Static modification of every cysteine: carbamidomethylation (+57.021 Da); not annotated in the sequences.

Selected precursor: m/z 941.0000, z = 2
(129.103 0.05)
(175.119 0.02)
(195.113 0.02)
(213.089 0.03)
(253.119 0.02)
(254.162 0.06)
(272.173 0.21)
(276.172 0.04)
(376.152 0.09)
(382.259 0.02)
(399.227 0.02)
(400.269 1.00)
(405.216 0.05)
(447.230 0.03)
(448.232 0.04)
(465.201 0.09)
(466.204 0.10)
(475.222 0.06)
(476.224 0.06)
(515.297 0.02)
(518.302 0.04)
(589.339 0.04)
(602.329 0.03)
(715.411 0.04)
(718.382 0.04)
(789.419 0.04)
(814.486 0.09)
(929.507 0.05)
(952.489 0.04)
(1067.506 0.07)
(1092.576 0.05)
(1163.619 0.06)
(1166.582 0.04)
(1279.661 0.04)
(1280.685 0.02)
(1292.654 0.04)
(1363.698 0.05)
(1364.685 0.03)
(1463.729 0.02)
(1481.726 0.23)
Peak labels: y3+ = 400.269, y4+ = 515.297, y5+ = 602.329, y6+ = 715.411, y7+ = 814.486, y8+ = 929.507, y9+ = 1092.576, y10+ = 1163.619, y11+ = 1292.654, y12+ = 1363.698, b2+ = 276.172, b3+ = 405.216, b4+ = 518.302, b5+ = 589.339, b6+ = 718.382, b7+ = 789.419, b8+ = 952.489, b9+ = 1067.506, b10+ = 1166.582, b11+ = 1279.661, b13+ = 1481.726, y1-H2O+ = 129.103, y3-H2O+ = 382.259, b13-H2O+ = 1463.729, int DP = 213.089, int PR = 254.162
Potential peptides:
#1 FKEIAEAYDVLSDPRK: 99%
Modified residues: none
Elemental formula: C85H133N21O27
Share of listed intensity explained: 74%
Protein: DnaJ homolog subfamily B member 1 (DNAJB1, P25685)
Measured neutral mass: 1879.985 Da
Residues whose order the peaks leave open: F1-K2, P14-K16

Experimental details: The sample was taken from Homo sapiens. Proteins were digested with trypsin. Fragmentation was carried out by HCD.